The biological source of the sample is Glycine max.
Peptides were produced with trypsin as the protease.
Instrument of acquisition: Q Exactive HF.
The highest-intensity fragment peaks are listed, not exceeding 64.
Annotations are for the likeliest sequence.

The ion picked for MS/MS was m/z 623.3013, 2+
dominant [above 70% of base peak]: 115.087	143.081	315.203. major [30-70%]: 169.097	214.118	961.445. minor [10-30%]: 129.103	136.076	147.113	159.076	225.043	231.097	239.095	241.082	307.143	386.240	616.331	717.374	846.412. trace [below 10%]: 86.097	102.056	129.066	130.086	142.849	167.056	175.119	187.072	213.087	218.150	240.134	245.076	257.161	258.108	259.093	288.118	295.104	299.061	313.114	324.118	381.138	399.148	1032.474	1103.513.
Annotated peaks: 147.11 y1 | 218.15 y2 | 315.20 y3 | 386.24 y4 | 616.33 y6 | 717.37 y7 | 846.41 y8 | 961.45 y9 | 1032.47 y10 | 1103.51 y11 | 143.08 b2 | 214.12 b3 | 129.10 y1-18 | 130.09 y1-17 | 115.09 a2 | 159.08 int(AD-28) | 169.10 int(AP) | 187.07 int(AD) | 213.09 int(ET-18) | 231.10 int(ET) | 240.13 int(APA) | 245.08 int(DE) | 258.11 int(AAD) | 102.06 immonium E
Rank 1: AAAADETTEAPAK
Est. probability: 0.99
Error: -0.3 ppm
Backbone bonds with an ion: 10 of 12
Species: Glycine max